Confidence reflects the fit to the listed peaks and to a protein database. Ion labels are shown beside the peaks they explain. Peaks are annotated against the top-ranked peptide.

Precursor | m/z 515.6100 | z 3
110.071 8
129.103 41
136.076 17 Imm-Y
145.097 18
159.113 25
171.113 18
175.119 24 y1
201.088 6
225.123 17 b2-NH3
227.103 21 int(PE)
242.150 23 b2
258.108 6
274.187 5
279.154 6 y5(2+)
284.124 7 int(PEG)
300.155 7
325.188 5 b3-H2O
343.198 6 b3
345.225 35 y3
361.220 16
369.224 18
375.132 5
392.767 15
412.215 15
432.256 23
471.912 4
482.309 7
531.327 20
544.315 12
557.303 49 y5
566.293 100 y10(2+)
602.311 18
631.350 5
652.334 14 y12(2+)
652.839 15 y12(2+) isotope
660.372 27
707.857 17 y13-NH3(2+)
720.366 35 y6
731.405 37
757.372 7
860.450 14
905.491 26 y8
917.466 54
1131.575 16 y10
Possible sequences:
- LQTAPEGKYPDGIR - 99%
Chemical formula: C68H109N19O22; Mass error: +5.6 ppm; Share of listed intensity explained: 50%; Bond coverage: 8 of 13; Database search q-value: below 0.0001; Source protein: Protein dif-1 (dif-1, Q27257); Organism: Caenorhabditis elegans; Neutral mass: 1543.808 Da; Order not fixed by the main ion series: L1-Q2, P5-E6, G7-K8, P10-D11, G12-I13
Further peaks fit a co-eluting peptide: IGEAEVASVR, charge 2, m/z 515.78; its peaks: 171.113 is b2 | 274.187 is y2 | 300.155 is b3 | 361.220 is y3 | 432.256 is y4 | 531.327 is y5 | 660.372 is y6 | 731.405 is y7 | 757.372 is b8 | 860.450 is y8 | 917.466 is y9

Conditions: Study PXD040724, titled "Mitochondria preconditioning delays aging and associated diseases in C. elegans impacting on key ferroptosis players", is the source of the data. The biological material was derived from Caenorhabditis elegans. Protease: trypsin. Instrument | Q Exactive.